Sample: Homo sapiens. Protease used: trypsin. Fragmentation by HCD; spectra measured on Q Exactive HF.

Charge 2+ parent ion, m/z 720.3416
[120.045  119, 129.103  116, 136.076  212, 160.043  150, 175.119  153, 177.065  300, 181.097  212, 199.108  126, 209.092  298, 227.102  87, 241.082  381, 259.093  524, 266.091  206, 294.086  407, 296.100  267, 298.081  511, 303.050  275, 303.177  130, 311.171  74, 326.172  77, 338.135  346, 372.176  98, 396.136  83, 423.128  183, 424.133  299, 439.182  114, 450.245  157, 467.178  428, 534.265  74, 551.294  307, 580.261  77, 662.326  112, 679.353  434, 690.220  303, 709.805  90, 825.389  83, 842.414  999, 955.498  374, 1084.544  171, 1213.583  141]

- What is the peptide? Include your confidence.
  EPEELYQTFQR
ID confidence: probable, 90%

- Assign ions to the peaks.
  136.076: imm Y, 175.119: y1, 199.108: a2, 209.092: b2-H2O, 227.102: b2, 241.082: internal EE-H2O, 259.093: internal EE, 303.177: y2, 338.135: b3-H2O, 372.176: internal EEL, 450.245: y3, 467.178: b4-H2O, 534.265: y4-NH3, 551.294: y4, 580.261: b5-H2O, 662.326: y5-NH3, 679.353: y5, 825.389: y6-NH3, 842.414: y6, 955.498: y7, 1084.544: y8, 1213.583: y9

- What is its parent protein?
  Elongation factor 2 (EEF2, P13639), residues 170 to 180.